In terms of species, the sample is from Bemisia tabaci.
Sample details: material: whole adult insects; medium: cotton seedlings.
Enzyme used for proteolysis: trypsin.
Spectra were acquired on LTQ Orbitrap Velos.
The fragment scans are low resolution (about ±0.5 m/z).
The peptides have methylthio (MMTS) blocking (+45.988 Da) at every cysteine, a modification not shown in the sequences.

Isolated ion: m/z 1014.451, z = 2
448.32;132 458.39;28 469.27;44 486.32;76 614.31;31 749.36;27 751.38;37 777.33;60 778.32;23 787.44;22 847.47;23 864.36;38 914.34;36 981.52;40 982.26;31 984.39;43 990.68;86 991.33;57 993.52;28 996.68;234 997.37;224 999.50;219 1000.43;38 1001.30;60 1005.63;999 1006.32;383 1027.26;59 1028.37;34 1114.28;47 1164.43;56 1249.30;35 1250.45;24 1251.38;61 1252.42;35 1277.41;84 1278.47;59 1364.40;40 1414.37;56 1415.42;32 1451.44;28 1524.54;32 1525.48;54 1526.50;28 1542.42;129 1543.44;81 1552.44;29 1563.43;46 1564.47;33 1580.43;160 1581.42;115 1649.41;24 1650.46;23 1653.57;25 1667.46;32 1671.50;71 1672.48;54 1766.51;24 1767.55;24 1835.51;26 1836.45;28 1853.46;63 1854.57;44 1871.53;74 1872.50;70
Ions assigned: 448.32 is y(4)+, 614.31 is b(5)+, 751.38 is y(7)+, 777.33 is b(6)+, 778.32 is b(6)+ M+1, 864.36 is b(7)+, 914.34 is y(8)+, 984.39 is y(9)-NH3+, 1001.30 is y(9)+, 1005.63 is prec-H2O++, 1006.32 is prec-NH3++, 1027.26 is b(8)+, 1028.37 is b(8)+ M+1, 1114.28 is b(9)+, 1164.43 is y(10)+, 1251.38 is y(11)+, 1252.42 is y(11)+ M+1, 1277.41 is b(10)+, 1278.47 is b(10)+ M+1, 1364.40 is b(11)+, 1414.37 is y(12)+, 1415.42 is y(12)+ M+1, 1451.44 is b(12)+, 1524.54 is y(13)-H2O+, 1525.48 is y(13)-NH3+, 1526.50 is y(13)-NH3+ M+1, 1542.42 is y(13)+, 1543.44 is y(13)+ M+1, 1552.44 is a(13)+, 1563.43 is b(13)-NH3+, 1564.47 is b(13)-NH3+ M+1, 1580.43 is b(13)+, 1581.42 is b(13)+ M+1, 1649.41 is b(14)-H2O+, 1653.57 is y(14)-H2O+, 1667.46 is b(14)+, 1671.50 is y(14)+, 1672.48 is y(14)+ M+1, 1766.51 is b(15)+, 1767.55 is b(15)+ M+1, 1835.51 is b(16)-H2O+, 1871.53 is y(16)+, 1872.50 is y(16)+ M+1
Candidate: RAEEQYSYSYSSESVSR [confident, 99%]
PTMs: none; Theoretical neutral mass: 2026.8868 Da; Explained intensity: 72%; Bond coverage: 14 of 16; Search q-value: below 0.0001; Organism: Bemisia tabaci